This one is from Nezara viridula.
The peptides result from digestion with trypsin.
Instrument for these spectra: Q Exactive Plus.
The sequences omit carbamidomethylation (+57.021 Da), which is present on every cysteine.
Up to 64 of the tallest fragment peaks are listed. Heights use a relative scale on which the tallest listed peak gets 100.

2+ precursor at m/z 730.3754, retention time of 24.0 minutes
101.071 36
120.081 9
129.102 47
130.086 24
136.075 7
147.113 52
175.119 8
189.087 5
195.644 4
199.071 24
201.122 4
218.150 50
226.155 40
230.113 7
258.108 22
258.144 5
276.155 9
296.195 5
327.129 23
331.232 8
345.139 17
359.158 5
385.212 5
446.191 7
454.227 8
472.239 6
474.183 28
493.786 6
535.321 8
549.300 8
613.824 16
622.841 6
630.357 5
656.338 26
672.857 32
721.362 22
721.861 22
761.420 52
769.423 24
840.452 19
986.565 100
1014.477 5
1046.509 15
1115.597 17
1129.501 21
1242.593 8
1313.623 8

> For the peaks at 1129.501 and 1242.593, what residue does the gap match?
The distance between the peaks is 113.092, which fits the residue mass of leucine or isoleucine (L/I), 113.084.

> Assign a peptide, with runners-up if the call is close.
DTQEPKPEGFLAK
Confidence: 0.99

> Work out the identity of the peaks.
101.071 Q immonium; 120.081 F immonium; 129.102 y1-H2O; 130.086 y1-NH3; 147.113 y1; 189.087 a2; 199.071 b2-H2O; 201.122 y2-NH3; 218.150 y2; 226.155 internal PK; 230.113 internal TQ; 258.108 internal QE; 327.129 b3-H2O; 331.232 y3; 345.139 b3; 359.158 internal TQE; 474.183 b4; 493.786 y9^2+; 535.321 y5; 549.300 y10-H2O^2+; 613.824 y11-NH3^2+; 656.338 internal PKPEGF; 672.857 y12^2+; 721.362 precursor-H2O^2+; 721.861 precursor-NH3^2+; 761.420 y7; 986.565 y9; 1115.597 y10; 1129.501 b10; 1242.593 b11; 1313.623 b12

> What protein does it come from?
NADH dehydrogenase [ubiquinone] 1 alpha subcomplex subunit 6 (NEZAVI_LOCUS10528, A0A9P0HG96), residues 106 to 118.

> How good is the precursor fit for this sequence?
Error in ppm: +0.5 (calculated m/z 730.3750).